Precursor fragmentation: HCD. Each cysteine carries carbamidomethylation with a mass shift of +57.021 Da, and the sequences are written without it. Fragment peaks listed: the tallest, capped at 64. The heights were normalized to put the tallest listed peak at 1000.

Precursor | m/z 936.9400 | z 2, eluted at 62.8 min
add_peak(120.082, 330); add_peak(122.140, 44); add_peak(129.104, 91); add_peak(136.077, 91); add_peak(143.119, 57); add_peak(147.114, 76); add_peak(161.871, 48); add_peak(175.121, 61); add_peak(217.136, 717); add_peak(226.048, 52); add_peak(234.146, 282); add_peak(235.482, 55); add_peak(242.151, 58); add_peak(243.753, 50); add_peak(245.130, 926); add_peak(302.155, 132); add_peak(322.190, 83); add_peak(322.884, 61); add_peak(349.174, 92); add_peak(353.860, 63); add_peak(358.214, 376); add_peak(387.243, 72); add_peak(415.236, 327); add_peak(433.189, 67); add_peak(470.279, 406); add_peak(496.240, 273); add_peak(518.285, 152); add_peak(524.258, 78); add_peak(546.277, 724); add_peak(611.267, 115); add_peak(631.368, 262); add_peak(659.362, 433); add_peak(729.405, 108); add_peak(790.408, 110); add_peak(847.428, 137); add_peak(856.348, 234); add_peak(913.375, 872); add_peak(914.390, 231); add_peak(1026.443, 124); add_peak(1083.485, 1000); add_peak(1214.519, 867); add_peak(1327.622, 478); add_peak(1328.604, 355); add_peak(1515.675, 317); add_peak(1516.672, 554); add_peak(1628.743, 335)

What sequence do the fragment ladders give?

The precursor is at m/z 936.9400, its charge is 2+, and its neutral mass is 1871.865 Da.

y ions: C-terminus first, starting mass water plus a proton (19.018):
y1 147.114: +128.096 = K
y2 234.146: +87.032 = S
y3 349.174: +115.028 = D
y4 496.240: +147.066 = F
y5 611.267: +115.027 = D
y? 856.348: +245.081 = a gap that fits M + N (order open)
y? 913.375: +57.027 = G
y? 1083.485: +170.110 = a gap that fits A + V, or G + L/I (order open)
y? 1214.519: +131.034 = M
y? 1327.622: +113.103 = L/I
y? 1515.675: +188.053 = a gap that fits G + M (order open)
y? 1628.743: +113.068 = L/I
Last y -> MH+ (whole peptide): 244.13 = a gap that fits F + P, or L/I + M (order open)

b series read N-terminus first; origin at a proton (1.007):
b2 245.130: +244.123 = a gap that fits F + P, or L/I + M (order open)
b3 358.214: +113.084 = L/I
b4 415.236: +57.022 = G
b5 546.277: +131.041 = M
b6 659.362: +113.085 = L/I
b7 790.408: +131.046 = M
b8 847.428: +57.020 = G

Joining the ladders at b 847.428 and y 913.375: 113.08 = L/I

The steps fix [244.123 Da]LGMLMGLG[245.081 Da]DFDSK, where a mass stands for residues that they leave open. Any L could be I.

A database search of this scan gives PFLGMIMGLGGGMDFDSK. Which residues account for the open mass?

244.123 Da is PF, whose residues add up to 244.121.
245.081 Da is GGM, whose residues add up to 245.083.
Whole peptide: calculated 1871.862 Da, measured 1871.865.

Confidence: 0.99
What each peak is: 1083.485 y11, 245.130 b2, 913.375 y9, 1214.519 y12, 546.277 b5, 217.136 a2, 1516.672 y15+i, 1327.622 y13, 659.362 b6, 358.214 b3, 1628.743 y16, 120.082 Imm-F, 415.236 b4, 1515.675 y15, 234.146 y2, 496.240 y4, 631.368 a6, 856.348 y8, 518.285 a5, 847.428 b8, 302.155 int LGM, 611.267 y5, 790.408 b7, 349.174 y3, 129.104 y1-H2O, 147.114 y1, 387.243 a4